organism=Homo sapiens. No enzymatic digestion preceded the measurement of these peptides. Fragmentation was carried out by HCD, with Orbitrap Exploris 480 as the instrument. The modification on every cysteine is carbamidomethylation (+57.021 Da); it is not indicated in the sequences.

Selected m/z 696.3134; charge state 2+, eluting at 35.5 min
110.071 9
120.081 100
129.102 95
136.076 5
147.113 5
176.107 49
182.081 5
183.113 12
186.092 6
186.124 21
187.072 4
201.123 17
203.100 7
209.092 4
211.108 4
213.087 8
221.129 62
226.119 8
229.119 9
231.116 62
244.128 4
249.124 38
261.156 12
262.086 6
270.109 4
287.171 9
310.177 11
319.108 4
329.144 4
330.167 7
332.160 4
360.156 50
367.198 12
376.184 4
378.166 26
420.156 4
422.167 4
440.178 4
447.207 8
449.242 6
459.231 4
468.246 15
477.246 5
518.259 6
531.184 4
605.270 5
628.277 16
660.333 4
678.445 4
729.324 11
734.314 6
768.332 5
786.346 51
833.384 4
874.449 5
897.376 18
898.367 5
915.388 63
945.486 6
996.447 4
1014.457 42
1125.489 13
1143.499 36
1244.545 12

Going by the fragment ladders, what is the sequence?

Precursor: m/z 696.3134; charge: 2+; neutral mass: 1390.612 Da.

Stepping through the y ions from the C-terminus, beginning from water plus a proton (19.018):
y1 182.081: +163.063 = Y
y2 310.177: +128.096 = K
y3 367.198: +57.021 = G
y4 468.246: +101.048 = T
y5 628.277: +160.031 = C(+57.02)
y6 729.324: +101.047 = T
y7 786.346: +57.022 = G
y8 915.388: +129.042 = E
y9 1014.457: +99.069 = V
y10 1143.499: +129.042 = E
y11 1244.545: +101.046 = T
Final y -> MH+: 147.07 = F

Starting from a proton (1.007), the b series reads from the N-terminus:
b2 249.124: +248.117 = possibly F + T (order not shown)
b3 378.166: +129.042 = E

Match = FTEVEGTCTGKY, mass (calc.) = 1390.607 Da.

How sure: almost certain, 99%
Interpreted peaks: 120.081 (immonium F) | 136.076 (immonium Y) | 182.081 (y1) | 186.124 (int GK) | 187.072 (int EG) | 201.123 (int EV-CO) | 211.108 (int EV-H2O) | 221.129 (a2) | 229.119 (int EV) | 231.116 (b2-H2O) | 249.124 (b2) | 262.086 (int TC) | 287.171 (int TGK) | 310.177 (y2) | 319.108 (int GTC) | 330.167 (int TEV) | 360.156 (b3-H2O) | 367.198 (y3) | 378.166 (b3) | 420.156 (int GTCT) | 468.246 (y4) | 628.277 (y5) | 729.324 (y6) | 768.332 (y7-H2O) | 786.346 (y7) | 897.376 (y8-H2O) | 898.367 (y8-NH3) | 915.388 (y8) | 996.447 (y9-H2O) | 1014.457 (y9) | 1125.489 (y10-H2O) | 1143.499 (y10) | 1244.545 (y11)